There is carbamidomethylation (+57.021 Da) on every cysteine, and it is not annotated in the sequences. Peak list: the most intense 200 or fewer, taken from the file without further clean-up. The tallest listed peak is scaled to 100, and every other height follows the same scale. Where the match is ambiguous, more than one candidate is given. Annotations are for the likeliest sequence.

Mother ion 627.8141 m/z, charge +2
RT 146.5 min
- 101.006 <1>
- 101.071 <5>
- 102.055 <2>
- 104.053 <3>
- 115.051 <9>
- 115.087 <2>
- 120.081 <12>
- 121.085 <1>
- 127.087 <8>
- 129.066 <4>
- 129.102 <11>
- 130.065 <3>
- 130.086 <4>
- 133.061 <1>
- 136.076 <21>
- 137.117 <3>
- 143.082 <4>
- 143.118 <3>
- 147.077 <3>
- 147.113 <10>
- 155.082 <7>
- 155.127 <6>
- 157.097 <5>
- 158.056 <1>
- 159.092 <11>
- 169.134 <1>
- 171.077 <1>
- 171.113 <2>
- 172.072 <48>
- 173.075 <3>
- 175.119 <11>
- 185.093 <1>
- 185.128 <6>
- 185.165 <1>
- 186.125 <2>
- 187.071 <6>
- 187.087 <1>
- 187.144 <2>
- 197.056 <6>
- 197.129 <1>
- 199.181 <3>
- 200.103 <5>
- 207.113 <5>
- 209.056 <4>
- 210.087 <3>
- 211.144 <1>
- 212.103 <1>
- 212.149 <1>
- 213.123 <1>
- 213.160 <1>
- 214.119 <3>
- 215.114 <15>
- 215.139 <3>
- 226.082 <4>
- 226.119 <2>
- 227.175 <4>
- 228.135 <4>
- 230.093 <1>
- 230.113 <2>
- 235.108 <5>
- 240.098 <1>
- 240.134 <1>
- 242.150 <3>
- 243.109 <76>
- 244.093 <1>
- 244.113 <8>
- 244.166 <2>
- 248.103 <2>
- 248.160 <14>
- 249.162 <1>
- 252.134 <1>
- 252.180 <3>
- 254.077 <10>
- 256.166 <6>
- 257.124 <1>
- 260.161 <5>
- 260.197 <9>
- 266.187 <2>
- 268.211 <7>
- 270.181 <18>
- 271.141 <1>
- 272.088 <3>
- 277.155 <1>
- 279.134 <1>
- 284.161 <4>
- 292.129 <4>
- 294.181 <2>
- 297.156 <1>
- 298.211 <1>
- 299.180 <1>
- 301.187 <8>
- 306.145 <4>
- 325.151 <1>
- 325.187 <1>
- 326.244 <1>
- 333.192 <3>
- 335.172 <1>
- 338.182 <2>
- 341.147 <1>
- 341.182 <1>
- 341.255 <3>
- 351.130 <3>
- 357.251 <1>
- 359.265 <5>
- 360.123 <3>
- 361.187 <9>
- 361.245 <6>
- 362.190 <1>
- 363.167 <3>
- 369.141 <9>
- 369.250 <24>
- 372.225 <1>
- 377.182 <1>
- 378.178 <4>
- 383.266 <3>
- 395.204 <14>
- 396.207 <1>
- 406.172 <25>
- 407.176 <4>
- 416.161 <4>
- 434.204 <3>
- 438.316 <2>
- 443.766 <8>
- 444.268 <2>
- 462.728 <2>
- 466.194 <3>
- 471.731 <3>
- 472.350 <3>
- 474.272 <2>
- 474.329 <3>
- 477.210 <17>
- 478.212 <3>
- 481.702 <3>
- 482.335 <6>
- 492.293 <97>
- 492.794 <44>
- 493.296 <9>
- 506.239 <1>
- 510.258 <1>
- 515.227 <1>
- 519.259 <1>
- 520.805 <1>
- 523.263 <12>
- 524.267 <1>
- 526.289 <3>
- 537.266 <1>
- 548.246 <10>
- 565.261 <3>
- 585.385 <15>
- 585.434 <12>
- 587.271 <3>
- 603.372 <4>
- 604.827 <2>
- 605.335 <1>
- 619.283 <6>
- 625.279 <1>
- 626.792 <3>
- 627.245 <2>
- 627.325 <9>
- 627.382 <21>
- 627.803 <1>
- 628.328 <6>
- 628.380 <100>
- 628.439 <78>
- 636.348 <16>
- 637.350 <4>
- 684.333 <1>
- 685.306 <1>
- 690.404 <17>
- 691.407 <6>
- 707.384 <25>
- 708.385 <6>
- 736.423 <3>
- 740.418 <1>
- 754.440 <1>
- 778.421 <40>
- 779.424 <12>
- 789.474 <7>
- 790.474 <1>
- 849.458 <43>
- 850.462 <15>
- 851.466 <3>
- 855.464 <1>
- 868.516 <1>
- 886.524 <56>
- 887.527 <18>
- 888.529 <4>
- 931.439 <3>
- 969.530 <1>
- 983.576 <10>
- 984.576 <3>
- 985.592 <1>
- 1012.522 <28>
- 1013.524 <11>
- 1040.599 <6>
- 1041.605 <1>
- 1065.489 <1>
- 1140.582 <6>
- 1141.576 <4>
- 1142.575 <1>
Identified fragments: 175.119 y1, 338.182 y2, 395.204 y3, 523.263 y4, 636.348 y5, 707.384 y6, 778.421 y7, 849.458 y8, 1012.522 y9, 1140.582 y11, 115.051 b1, 172.072 b2, 243.109 b3, 406.172 b4, 477.210 b5, 548.246 b6, 619.283 b7, 378.178 y3-17, 506.239 y4-17, 215.114 a3, 115.087 internal AA-28, 129.066 internal GA, 143.082 internal AA, 185.128 internal AL, 207.113 internal AY-28, 214.119 internal AAA, 235.108 internal AY, 242.150 internal LQ, 256.166 internal AAL, 292.129 internal GAY, 306.145 internal AYA, 363.167 internal GAYA, 377.182 internal AYAA, 101.071 Q immonium, 136.076 Y immonium, 173.075 b2 13C, 244.113 b3 13C, 396.207 y3 13C, 407.176 b4 13C, 478.212 b5 13C, 524.267 y4 13C, 637.350 y5 13C, 708.385 y6 13C, 779.424 y7 13C, 850.462 y8 13C, 851.466 y8 13C2, 1013.524 y9 13C, 1141.576 y11 13C, 1142.575 y11 13C2
Top hit: (carb)-AGAYAAALQGYR
Certainty: 0.99
Modified residues: carbamylation on the N-terminus | Chemical formula: C55H83N17O17 | Calculated monoisotopic mass: 1253.6153 Da | Mass error: -1.3 ppm | Protein match: Sorting nexin-15 (SNX15, Q9NRS6) | Protein positions: 285-296 | Measured neutral mass: 1253.614 Da | Order not fixed by the main ion series: none

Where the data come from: Material from Homo sapiens was analysed. Enzyme used for proteolysis: trypsin. Frag. method: HCD.